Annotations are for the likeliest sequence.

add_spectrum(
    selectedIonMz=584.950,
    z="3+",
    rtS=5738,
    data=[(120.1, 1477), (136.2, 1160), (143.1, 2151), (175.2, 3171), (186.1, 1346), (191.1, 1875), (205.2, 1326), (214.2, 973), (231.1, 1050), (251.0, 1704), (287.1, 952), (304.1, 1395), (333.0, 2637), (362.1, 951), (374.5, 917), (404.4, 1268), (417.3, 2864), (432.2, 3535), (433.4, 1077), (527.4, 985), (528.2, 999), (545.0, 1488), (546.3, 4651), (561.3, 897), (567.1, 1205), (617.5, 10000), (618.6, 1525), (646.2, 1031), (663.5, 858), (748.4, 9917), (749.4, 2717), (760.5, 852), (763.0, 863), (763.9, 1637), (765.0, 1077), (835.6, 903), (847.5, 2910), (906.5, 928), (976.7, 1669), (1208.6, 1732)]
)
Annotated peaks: 175.2 -> y1; 191.1 -> a2; 287.1 -> y2-17; 304.1 -> y2; 333.0 -> b3; 417.3 -> y3; 432.2 -> b4; 528.2 -> b5-17 or y4-18; 546.3 -> y4; 617.5 -> y5; 618.6 -> y5 isotope; 748.4 -> y6; 749.4 -> y6 isotope; 847.5 -> y7; 906.5 -> b8; 1208.6 -> y10
Possible identities:
  SMNVITMEVMAELER 0.99
Explained intensity: 64%
Neutral mass: 1751.828 Da
Order not shown by the fragments: S1-N3, T6-E8

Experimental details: The biological source of the sample is Methylorubrum extorquens PA1. Sample conditions: strain: PA1; material: bacterial cells. The digesting enzyme was trypsin. Tandem mass spectra were obtained on Orbitrap Fusion by means of HCD fragmentation. Fragment masses are of low resolution, good to about 0.5 m/z.